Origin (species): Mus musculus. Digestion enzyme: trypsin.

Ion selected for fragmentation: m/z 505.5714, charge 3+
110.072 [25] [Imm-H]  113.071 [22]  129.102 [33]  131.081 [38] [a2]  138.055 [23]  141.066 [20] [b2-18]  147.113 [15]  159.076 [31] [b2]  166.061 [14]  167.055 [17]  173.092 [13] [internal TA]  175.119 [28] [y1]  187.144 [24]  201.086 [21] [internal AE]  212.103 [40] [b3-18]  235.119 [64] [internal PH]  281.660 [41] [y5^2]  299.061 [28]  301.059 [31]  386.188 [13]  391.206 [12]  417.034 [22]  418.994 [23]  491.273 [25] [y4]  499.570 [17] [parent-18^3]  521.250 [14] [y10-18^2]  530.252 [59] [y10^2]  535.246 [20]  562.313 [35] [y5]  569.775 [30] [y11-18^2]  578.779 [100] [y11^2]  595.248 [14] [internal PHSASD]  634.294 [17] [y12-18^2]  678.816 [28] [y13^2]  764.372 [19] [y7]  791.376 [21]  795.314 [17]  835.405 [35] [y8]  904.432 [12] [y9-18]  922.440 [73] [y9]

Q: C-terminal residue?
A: Arginine, written R.

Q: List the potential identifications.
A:
1. GTAEPHSASDAGMKR | 0.99

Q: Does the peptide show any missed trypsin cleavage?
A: 1 left uncut: after K14.

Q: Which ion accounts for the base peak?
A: The annotation at m/z 578.779 is y11^2, which stands for the last 11 residues (PHSASDAGMKR), charge 2+.